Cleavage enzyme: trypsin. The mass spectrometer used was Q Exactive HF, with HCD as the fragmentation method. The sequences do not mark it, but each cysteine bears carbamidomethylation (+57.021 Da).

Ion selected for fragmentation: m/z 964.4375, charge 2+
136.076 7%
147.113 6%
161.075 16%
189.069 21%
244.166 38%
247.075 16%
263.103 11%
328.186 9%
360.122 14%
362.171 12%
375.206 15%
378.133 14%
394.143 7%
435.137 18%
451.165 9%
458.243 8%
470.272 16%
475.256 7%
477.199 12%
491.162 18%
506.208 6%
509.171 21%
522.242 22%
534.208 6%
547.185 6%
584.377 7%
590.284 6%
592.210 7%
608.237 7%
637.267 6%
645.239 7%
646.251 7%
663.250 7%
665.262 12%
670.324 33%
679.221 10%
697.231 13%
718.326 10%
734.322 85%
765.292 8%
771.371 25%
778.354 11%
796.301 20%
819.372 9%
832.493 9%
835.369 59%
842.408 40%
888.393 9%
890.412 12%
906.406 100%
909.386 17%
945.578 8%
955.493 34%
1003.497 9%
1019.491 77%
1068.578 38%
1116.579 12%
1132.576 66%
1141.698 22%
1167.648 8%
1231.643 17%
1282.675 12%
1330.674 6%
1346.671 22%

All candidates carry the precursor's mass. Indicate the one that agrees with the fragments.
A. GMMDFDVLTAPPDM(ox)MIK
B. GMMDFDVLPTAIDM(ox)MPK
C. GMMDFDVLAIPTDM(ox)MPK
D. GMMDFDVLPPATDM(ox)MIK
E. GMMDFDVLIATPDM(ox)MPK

E = GMMDFDVLIATPDM(ox)MPK. Matched b and y ions: 10 for A, 14 for B, 15 for C, 10 for D and 17 for E.

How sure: high, 95%
Matched peaks: y1 at 147.113; a2 at 161.075; b2 at 189.069; y2 at 244.166; int. MD at 247.075; int. DF at 263.103; int. DVL at 328.186; int. PDM(ox) at 360.122; int. FDV at 362.171; y3 at 375.206; int. DFD at 378.133; int. MDF at 394.143; b4 at 435.137; y4-CH4SO at 458.243; int. FDVL at 475.256; int. DFDV at 477.199; int. PDM(ox)M at 491.162; int. MDFD at 509.171; y4 at 522.242; y5 at 637.267; y6-CH4SO at 670.324; b6-H2O at 679.221; b6 at 697.231; y6 at 734.322; y7-CH4SO at 771.371; b7 at 796.301; y7 at 835.369; y8-CH4SO at 842.408; y8-H2O at 888.393; y8 at 906.406; b8 at 909.386; y9-CH4SO at 955.493; y9 at 1019.491; y10-CH4SO at 1068.578; y10 at 1132.576; y11-CH4SO at 1167.648; y11 at 1231.643; y12-CH4SO at 1282.675; y12 at 1346.671